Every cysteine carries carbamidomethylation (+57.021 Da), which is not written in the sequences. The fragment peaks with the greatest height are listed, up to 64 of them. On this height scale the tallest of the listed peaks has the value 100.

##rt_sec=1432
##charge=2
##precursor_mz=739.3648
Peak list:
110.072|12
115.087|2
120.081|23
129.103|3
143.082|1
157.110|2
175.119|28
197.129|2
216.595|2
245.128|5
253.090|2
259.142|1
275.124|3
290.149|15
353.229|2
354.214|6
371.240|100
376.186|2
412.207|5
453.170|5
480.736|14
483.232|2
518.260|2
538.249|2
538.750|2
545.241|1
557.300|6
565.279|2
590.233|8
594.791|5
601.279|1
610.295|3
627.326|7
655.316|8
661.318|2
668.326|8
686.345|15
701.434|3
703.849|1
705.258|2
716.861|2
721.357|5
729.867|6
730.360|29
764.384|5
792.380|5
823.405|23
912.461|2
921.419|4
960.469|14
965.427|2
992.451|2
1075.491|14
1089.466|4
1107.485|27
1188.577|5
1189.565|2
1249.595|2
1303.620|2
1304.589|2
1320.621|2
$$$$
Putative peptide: AAFLDHHEADPVR
Estimated probability: 99%
PTMs: none | Chemical formula: C65H96N20O20 | Calculated monoisotopic mass: 1476.7110 Da | Intensity explained: 87% | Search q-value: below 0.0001 | Protein match: Acetyltransferase (FRAAL2171, Q0RNR6) | Species: Frankia alni | Measured neutral mass: 1476.715 Da
Fragment ions: 110.072 = H immonium; 115.087 = a2; 120.081 = F immonium; 143.082 = b2; 157.110 = y1-H2O; 175.119 = y1; 197.129 = int PV; 275.124 = int HH; 290.149 = b3; 353.229 = y3-H2O; 354.214 = y3-NH3; 371.240 = y3; 376.186 = int FLD; 412.207 = y7++; 453.170 = int HEAD; 480.736 = y8++; 518.260 = b5; 538.249 = y9++; 538.750 = y9++ isotope; 545.241 = b10-H2O++; 557.300 = y5; 594.791 = y10++; 627.326 = a6; 655.316 = b6; 668.326 = y11++; 686.345 = y6; 703.849 = y12++; 730.360 = prec-H2O++; 764.384 = a7; 792.380 = b7; 823.405 = y7; 921.419 = b8; 960.469 = y8; 992.451 = b9; 1075.491 = y9; 1089.466 = b10-H2O; 1107.485 = b10; 1188.577 = y10

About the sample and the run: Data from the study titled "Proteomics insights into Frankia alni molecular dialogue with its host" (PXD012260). Source organism: Frankia alni ACN14a. Experimental condition: strain: ACN14a. The digesting enzyme was trypsin. Note that the instrument was Q Exactive.